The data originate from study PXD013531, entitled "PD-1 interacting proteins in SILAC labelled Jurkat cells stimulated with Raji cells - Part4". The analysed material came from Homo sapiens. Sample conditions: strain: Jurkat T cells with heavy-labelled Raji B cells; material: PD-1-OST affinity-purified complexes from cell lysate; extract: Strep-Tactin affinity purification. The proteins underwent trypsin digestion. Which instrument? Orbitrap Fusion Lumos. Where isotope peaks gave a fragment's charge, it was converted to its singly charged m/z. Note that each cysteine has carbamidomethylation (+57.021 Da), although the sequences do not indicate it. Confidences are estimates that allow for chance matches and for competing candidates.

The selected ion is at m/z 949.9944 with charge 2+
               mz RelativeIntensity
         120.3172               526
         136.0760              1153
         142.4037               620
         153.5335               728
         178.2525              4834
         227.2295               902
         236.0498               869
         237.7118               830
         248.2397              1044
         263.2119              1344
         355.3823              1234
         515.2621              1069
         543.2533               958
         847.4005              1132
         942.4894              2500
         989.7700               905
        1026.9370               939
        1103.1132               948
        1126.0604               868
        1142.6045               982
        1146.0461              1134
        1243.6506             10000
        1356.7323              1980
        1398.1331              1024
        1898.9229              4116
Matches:
1) LENWITSLAESQLQTR[+10.0083], probability 90%
Modified residues: a heavy SILAC label on R16
Elemental formula: C76[13C]6H133N19[15N]4O28
Monoisotopic mass: 1897.9773 Da
Mass error: -1.6 ppm
Bond coverage: 4 of 15
Source protein: Signal transducer and activator of transcription 3 (STAT3, P40763)
Protein positions: 263-278
Stretches of unproven order: L1-W4, S7-L8, A9-R16
Assigned peaks: 1243.6506 = y11, 942.4894 = y8, 1356.7323 = y12, 515.2621 = a4, 1142.6045 = y10, 543.2533 = b4